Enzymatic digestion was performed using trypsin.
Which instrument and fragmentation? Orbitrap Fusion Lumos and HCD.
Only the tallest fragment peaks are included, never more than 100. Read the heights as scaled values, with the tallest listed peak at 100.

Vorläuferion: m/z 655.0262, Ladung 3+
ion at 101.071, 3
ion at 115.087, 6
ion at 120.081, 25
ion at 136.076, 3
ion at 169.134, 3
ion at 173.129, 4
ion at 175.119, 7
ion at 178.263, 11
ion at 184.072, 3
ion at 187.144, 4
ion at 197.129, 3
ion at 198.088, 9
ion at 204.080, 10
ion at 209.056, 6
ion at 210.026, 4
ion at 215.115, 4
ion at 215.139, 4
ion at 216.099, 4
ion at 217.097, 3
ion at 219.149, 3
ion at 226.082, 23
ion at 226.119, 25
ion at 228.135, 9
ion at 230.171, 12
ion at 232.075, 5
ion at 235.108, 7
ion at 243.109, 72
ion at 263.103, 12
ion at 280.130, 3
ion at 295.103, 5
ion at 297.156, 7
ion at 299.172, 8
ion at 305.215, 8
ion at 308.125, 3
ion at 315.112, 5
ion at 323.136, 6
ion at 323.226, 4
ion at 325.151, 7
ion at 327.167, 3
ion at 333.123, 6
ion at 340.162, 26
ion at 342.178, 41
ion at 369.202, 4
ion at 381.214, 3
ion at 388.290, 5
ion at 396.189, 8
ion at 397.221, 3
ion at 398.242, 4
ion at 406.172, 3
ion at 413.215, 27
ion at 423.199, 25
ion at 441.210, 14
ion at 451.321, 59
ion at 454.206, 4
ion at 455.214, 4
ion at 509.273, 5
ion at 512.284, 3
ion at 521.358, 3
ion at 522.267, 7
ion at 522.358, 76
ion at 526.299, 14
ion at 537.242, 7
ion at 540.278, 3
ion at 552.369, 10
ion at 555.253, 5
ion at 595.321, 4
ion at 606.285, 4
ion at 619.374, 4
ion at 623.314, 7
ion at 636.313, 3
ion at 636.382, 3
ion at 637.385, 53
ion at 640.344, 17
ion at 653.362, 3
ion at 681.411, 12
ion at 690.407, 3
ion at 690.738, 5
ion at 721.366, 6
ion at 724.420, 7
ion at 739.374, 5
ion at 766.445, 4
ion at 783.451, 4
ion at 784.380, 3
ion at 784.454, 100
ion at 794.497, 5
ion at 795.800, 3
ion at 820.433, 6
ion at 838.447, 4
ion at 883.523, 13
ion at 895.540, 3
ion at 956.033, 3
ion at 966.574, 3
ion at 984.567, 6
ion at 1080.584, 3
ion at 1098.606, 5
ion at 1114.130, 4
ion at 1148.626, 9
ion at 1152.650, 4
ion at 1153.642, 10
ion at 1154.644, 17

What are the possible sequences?
NQVALNPQNTVFDAK(+304.21), high, 99%

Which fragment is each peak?
| m/z | ion |
|---|---|
| 101.071 | Imm-Q |
| 120.081 | Imm-F |
| 198.088 | int(NT-H2O) |
| 215.115 | a2 |
| 216.099 | int(NT) |
| 226.082 | b2-NH3 |
| 226.119 | int(PQ) |
| 228.135 | int(QV) |
| 235.108 | int(FD-CO) |
| 243.109 | b2 |
| 263.103 | int(FD) |
| 299.172 | int(QVA) |
| 305.215 | whole tag |
| 325.151 | b3-NH3 |
| 340.162 | int(NPQ) |
| 342.178 | b3 |
| 396.189 | b4-NH3 |
| 398.242 | int(VALN) |
| 413.215 | b4 |
| 441.210 | int(PQNT) |
| 451.321 | y1 |
| 454.206 | int(NPQN) |
| 509.273 | b5-NH3 |
| 522.358 | y2 |
| 526.299 | b5 |
| 540.278 | int(PQNTV) |
| 619.374 | y3-H2O |
| 623.314 | b6-NH3 |
| 637.385 | y3 |
| 640.344 | b6 |
| 653.362 | y9-H2O(2+) |
| 766.445 | y4-H2O |
| 784.454 | y4 |
| 883.523 | y5 |
| 984.567 | y6 |
| 1098.606 | y7 |

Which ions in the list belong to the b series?
b2, b3, b4, b5 and b6.

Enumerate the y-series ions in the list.
y1, y2, y3, y4, y5, y6 and y7.

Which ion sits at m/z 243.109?
m/z 243.109 = b2; the first 2 residues (NQ), charge 1+.

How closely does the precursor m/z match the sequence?
Theory gives m/z 655.0238; the error is then +3.7 ppm.